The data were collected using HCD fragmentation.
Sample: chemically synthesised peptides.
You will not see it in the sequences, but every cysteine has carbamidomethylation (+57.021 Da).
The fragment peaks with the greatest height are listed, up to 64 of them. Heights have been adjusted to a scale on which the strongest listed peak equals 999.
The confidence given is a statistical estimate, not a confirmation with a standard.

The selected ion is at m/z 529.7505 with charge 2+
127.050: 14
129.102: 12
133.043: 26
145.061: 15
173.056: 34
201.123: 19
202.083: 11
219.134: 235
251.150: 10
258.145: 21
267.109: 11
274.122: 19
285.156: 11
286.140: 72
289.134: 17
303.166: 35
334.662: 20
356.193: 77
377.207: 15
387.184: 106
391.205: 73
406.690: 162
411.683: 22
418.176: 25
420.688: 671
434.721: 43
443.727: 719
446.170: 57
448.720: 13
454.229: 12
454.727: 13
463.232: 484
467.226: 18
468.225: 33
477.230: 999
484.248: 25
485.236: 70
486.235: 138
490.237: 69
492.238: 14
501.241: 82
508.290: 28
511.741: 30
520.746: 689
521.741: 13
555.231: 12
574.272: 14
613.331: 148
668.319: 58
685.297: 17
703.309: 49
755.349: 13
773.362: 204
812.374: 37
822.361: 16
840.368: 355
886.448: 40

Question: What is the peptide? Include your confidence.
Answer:
1. GDLCKEHLS (confidence 99%)

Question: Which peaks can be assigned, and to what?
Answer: 133.043 immonium C(cam); 145.061 a2; 173.056 b2; 201.123 y2-H2O; 219.134 y2; 251.150 internal HL; 258.145 a3; 267.109 internal EH; 274.122 internal LC; 286.140 b3; 289.134 internal CK; 356.193 y3; 387.184 y6++; 411.683 b7-H2O++; 418.176 a4; 420.688 b7++; 434.721 y7-H2O++; 443.727 y7++; 446.170 b4; 467.226 y4-H2O; 468.225 b8-H2O++; 477.230 b8++; 485.236 y4; 492.238 y8-H2O++; 501.241 y8++; 508.290 internal KEHL; 520.746 precursor-H2O++; 555.231 internal CKEH; 574.272 b5; 613.331 y5; 685.297 b6-H2O; 703.309 b6; 755.349 y6-H2O; 773.362 y6; 812.374 a7; 822.361 b7-H2O; 840.368 b7; 886.448 y7

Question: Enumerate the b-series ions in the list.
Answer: b2, b3, b4, b5, b6, b7 and b8.

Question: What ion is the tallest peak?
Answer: The identity of the m/z 477.230 peak is b8++: the first 8 residues (GDLCKEHL), charge 2+.

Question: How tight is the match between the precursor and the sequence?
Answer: Error in ppm: +0.2 (calculated m/z 529.7504).